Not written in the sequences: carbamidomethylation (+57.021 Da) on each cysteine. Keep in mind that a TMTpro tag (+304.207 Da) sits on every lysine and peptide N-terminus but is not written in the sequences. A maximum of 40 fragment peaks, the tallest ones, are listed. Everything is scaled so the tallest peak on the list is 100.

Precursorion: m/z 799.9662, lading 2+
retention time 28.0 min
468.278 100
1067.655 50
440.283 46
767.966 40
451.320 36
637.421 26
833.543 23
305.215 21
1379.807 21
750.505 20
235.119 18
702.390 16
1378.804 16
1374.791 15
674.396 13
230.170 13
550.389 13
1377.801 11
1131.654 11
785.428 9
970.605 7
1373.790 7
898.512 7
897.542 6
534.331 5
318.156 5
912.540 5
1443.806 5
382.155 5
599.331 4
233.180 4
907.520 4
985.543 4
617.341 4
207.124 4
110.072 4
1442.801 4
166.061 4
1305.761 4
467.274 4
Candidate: YPHM(+15.99)LSVK (prob. 99%)
Modifications: oxidation on M4
Chemical formula: C61[13C]14H121N13[15N]4O18S
Calculated mass: 1597.9147 Da
Bond coverage: 6 of 7
From protein: U6 snRNA-associated Sm-like protein LSm2 (LSM2, Q9Y333)
Taxon: Homo sapiens
Residues the ladder does not order: P2-H3
Annotation: 451.32 y1+, 550.39 y2+, 637.42 y3+, 750.51 y4+, 897.54 y5+, 1131.65 y7+, 468.28 b1+, 702.39 b3+, 833.54 y5-CH4SO+, 970.61 y6-CH4SO+, 1067.66 y7-CH4SO+, 785.43 b4-CH4SO+, 898.51 b5-CH4SO+, 985.54 b6-CH4SO+, 440.28 a1+, 674.40 a3+, 767.97 parent-CH4SO++, 207.12 int(PH-CO), 235.12 int(PH), 382.16 int(PHM(+15.99)), 110.07 immonium H, 305.22 tag ion

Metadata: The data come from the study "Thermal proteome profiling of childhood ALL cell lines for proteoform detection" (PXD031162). Taxonomy: Homo sapiens. The sample: material: cells; health: childhood B cell precursor acute lymphoblastic leukemia; extract: soluble protein after heat treatment; fraction: 56. The digesting enzyme was trypsin. Spectra were recorded on Q Exactive HF using HCD fragmentation.